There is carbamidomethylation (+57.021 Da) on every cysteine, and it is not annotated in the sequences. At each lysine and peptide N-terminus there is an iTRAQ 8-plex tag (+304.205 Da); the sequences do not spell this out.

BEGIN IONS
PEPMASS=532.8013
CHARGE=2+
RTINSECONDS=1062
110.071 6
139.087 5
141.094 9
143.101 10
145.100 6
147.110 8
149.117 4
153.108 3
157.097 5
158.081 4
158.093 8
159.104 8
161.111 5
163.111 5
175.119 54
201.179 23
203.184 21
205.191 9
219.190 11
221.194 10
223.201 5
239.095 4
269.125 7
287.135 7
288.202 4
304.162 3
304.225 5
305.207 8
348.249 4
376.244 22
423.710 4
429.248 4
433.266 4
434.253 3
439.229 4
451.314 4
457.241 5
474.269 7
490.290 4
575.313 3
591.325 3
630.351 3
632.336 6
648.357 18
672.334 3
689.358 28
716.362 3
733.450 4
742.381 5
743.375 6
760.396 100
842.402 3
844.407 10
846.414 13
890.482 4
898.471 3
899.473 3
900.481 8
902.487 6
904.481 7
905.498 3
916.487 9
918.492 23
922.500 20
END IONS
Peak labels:
- 175.12: y1
- 689.36: y7
- 376.24: b1
- 648.36: b5
- 158.09: y1-NH3
- 287.14: y2-NH3
- 474.27: y4
- 632.34: y6
- 457.24: y4-NH3
- 348.25: a1
- 890.48: b7
- 490.29: b3
- 433.27: b2
- 304.16: y2
- 672.33: y7-NH3
- 575.31: y5
- 630.35: b5-H2O
Possible sequences: {"AGGTGLER": "high, 99%"}
Molecular formula: C37[13C]7H77N14[15N]O15; Error: -4.5 ppm; Explained intensity: 30%; Backbone bonds with an ion: 7 of 7; Precursor neutral mass: 1063.588 Da; Order not fixed by the main ion series: none

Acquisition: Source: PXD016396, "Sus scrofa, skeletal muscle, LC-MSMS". The sample was obtained from Sus scrofa domesticus. Sample details: run type: fraction series; strain: Duroc x Landrace x Large White crossbred; material: longissimus dorsi skeletal muscle; multiplexed diets: control (1.31% lysine), lysine deficiency (0.83% lysine), lysine rescue, pooled reference; fraction: 8. Digestion protease: trypsin. How were the spectra acquired? On Orbitrap Fusion, using HCD.